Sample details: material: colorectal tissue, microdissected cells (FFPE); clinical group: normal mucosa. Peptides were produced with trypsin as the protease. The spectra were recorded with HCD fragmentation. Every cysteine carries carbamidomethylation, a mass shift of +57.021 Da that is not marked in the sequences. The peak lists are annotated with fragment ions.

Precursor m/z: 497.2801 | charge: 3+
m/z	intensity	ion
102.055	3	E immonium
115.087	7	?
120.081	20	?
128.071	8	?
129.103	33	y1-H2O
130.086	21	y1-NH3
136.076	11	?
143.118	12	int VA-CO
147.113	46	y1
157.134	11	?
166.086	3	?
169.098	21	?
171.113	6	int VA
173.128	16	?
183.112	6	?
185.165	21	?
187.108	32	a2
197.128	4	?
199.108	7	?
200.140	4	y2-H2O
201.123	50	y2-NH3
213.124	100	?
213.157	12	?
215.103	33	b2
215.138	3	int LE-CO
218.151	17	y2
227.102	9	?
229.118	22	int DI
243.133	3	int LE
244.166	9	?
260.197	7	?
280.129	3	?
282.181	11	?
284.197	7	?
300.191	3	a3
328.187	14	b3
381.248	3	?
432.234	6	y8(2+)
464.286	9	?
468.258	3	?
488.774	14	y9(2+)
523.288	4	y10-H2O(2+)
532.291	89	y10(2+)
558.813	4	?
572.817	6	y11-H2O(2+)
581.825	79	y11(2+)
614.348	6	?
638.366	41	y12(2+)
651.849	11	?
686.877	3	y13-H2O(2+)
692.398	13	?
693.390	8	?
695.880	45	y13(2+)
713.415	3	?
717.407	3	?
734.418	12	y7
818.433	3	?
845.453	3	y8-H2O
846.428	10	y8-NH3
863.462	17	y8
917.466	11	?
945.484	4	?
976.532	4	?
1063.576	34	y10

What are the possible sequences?
- VDIVSLESRSSVAK | 0.99